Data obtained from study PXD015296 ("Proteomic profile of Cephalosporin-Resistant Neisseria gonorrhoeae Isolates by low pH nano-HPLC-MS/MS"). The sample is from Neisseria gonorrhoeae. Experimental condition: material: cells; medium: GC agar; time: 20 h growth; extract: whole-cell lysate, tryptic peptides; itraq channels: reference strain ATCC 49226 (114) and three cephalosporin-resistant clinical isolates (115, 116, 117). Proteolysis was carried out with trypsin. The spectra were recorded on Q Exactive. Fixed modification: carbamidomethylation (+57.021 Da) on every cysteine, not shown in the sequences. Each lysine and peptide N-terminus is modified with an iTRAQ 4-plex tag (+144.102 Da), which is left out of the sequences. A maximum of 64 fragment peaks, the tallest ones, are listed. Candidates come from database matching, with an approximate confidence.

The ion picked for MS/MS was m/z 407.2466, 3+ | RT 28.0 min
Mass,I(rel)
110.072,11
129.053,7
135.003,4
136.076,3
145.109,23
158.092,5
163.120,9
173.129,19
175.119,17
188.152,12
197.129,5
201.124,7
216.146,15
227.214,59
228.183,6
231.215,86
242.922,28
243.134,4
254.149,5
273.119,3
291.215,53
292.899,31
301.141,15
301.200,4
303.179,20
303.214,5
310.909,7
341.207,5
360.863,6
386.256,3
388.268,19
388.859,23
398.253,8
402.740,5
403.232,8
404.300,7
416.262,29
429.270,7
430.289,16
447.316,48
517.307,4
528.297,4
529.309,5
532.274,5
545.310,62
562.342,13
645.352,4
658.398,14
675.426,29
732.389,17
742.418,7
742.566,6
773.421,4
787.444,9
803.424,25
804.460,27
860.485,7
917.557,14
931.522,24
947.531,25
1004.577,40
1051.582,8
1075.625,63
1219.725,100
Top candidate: ASIEIDRK, 99%
Monoisotopic mass: 1218.7176 Da | Precursor mass error: +0.3 ppm | Bonds covered: 7 of 7 | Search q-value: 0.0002 | Source protein: Large ribosomal subunit protein bL20 (rplT, Q5F9U1) | Species: Neisseria gonorrhoeae | Observed mass: 1218.718 Da | Order not shown by the fragments: none
Peak labels:
| m/z | ion |
|---|---|
| 145.11 | tag ion |
| 188.15 | a1+ |
| 216.15 | b1+ |
| 291.22 | y1+ |
| 303.18 | b2+ |
| 388.27 | a3+ |
| 398.25 | b3-H2O+ |
| 402.74 | y5++ |
| 416.26 | b3+ |
| 430.29 | y2-NH3+ |
| 447.32 | y2+ |
| 517.31 | a4+ |
| 545.31 | b4+ |
| 562.34 | y3+ |
| 658.40 | b5+ |
| 675.43 | y4+ |
| 773.42 | b6+ |
| 787.44 | y5-NH3+ |
| 804.46 | y5+ |
| 917.56 | y6+ |
| 1004.58 | y7+ |
| 1219.73 | parent+ |